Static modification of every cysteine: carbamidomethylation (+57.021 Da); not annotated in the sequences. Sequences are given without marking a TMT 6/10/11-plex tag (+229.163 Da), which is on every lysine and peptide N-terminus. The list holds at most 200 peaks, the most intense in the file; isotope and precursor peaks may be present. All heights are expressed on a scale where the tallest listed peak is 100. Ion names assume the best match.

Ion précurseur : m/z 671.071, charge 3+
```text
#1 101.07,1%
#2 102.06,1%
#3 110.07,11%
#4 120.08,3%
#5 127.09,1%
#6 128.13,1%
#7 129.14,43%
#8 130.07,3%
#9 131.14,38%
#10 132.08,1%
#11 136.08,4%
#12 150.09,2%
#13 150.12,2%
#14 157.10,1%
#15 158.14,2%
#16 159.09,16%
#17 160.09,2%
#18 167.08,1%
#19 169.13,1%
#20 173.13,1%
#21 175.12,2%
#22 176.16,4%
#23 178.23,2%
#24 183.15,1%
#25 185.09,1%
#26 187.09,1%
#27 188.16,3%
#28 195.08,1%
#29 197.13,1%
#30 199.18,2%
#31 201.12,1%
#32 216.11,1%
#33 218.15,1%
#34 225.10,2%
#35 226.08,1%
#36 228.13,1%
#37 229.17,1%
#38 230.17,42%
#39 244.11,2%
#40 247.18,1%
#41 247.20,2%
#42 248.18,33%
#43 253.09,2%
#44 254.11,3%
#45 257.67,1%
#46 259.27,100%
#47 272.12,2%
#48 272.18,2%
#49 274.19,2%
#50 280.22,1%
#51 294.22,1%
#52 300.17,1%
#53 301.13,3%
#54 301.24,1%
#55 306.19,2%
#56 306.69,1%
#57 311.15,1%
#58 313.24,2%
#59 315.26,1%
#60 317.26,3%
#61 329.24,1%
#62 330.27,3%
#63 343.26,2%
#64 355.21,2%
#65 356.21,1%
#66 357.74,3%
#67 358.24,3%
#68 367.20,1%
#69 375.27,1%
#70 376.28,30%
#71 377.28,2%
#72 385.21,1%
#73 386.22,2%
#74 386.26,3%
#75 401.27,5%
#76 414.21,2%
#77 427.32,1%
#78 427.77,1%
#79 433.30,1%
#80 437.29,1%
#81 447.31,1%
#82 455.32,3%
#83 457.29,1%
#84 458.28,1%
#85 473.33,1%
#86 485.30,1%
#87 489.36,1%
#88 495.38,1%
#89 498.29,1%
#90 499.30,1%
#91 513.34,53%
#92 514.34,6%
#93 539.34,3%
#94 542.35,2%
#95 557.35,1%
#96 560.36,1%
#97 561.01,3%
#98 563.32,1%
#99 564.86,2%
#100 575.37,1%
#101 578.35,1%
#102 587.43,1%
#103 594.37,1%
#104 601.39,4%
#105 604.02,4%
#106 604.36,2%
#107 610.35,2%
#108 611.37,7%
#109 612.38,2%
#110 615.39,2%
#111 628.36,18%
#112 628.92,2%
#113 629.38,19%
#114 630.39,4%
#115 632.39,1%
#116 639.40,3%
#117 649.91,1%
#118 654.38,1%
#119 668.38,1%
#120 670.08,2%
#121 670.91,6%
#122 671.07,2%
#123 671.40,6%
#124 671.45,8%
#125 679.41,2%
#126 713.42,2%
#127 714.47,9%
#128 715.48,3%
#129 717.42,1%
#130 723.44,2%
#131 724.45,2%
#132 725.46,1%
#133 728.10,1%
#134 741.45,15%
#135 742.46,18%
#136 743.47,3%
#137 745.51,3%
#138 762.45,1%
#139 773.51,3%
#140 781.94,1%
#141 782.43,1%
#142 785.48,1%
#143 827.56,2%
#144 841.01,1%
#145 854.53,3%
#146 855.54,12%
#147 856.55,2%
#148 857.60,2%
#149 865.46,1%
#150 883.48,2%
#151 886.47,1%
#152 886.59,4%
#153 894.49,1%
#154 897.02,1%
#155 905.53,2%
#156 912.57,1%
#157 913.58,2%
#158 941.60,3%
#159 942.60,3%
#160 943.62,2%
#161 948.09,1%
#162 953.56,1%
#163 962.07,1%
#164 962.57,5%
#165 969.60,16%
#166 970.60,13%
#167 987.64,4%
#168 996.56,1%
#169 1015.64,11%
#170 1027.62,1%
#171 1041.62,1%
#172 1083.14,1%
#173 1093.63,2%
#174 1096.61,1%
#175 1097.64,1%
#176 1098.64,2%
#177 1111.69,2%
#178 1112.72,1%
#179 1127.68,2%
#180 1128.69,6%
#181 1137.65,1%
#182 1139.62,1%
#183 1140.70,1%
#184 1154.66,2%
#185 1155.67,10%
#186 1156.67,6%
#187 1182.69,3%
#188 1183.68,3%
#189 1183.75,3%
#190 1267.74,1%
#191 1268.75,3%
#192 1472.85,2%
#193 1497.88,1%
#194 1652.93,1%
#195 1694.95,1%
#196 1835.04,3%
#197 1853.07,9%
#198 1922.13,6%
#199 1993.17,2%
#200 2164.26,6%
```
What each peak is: y_1 376.28 | y_2 539.34 | y_3 668.38 | y_4 782.43 | y_5 883.48 | y_6 996.56 | b_1 587.43 | b_1(2+) 294.22 | b_2 773.51 | b_3 886.59 | b_4 1015.64 | b_5(2+) 564.86 | b_6(2+) 615.39 | b_8 1472.85 | y_5-H2O 865.46 | b_5-NH3 1111.69 | a_2 745.51 | a_4 987.64 | precursor(3+) 671.07 | imm. E 102.06 | imm. Y 136.08 | imm. W 159.09 | intact tag 230.17 | reporter ion 128.13 | reporter ion 129.14 | reporter ion 131.14 | imm. W iso1 160.09 | y_1 iso1 377.28
Possible sequences: {"KWLEITNEYK": "good, 90%"}
Modified residues: only the fixed ones
Elemental formula: C86[13C]12H154N17[15N]3O24
Calculated mass: 2010.1758 Da
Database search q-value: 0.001
Observed mass: 2010.191 Da
Residues the ladder does not order: none

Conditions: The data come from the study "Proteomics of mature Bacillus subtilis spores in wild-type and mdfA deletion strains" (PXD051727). Sample: Bacillus subtilis PY79. Sample details: strain: PY79; material: mature spores; extract: high pH reversed-phase peptide fraction; fraction: 7. Cleaved with trypsin. Which instrument? Orbitrap Fusion.